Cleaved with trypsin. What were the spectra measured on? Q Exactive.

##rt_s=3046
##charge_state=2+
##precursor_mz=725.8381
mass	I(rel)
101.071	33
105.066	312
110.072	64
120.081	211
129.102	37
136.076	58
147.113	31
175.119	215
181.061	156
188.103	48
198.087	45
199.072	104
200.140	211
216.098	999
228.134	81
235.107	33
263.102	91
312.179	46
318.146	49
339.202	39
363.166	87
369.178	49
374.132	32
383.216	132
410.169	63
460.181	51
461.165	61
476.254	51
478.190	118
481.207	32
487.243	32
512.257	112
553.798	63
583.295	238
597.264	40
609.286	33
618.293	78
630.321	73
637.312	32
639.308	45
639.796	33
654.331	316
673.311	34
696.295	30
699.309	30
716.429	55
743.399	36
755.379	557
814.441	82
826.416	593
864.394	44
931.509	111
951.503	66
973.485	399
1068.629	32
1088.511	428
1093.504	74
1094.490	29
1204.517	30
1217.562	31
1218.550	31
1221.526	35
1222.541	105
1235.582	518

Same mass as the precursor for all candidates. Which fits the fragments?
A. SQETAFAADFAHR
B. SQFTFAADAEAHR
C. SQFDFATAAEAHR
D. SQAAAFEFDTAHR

C - SQFDFATAAEAHR.

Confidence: confident
Peak identities:
mz,ion
101.07,imm(Q)
110.07,imm(H)
120.08,imm(F)
175.12,y1
188.10,a2
198.09,b2-H2O
199.07,b2-NH3
216.10,b2
235.11,FD-CO internal
263.10,FD internal
312.18,y2
363.17,b3
383.22,y3
410.17,FDF internal
460.18,b4-H2O
461.17,b4-NH3
478.19,b4
481.21,FDFA internal
487.24,y9++
512.26,y4
583.30,y5
609.29,y11-H2O++
618.29,y11++
654.33,y6
673.31,y12-H2O++
696.30,b6
755.38,y7
826.42,y8
973.49,y9
1088.51,y10
1217.56,y11-H2O
1218.55,y11-NH3
1235.58,y11